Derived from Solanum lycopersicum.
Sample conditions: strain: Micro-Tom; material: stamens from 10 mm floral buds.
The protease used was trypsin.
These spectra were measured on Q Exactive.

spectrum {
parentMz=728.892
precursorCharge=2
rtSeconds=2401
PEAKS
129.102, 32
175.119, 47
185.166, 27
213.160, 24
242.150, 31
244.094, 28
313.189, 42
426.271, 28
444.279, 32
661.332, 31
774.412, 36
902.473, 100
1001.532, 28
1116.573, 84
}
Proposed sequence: VLQDVQLDDQKR
Certainty: firm
Close rivals: none
PTMs: none | Bond coverage: 7 of 11 | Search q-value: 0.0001 | From protein: Peptidase M16C associated domain-containing protein (A0A3Q7ESN3) | Protein positions: 742-753 | Residues the ladder does not order: V1-L2, D8-K11
What each peak is: y1 +R 175.119, y5 661.332, y6 +L 774.412, y7 +Q 902.473, y8 +V 1001.532, y9 +D 1116.573, b2 +VL 213.160, a2 185.166, internal-LQ 242.150, internal-QD 244.094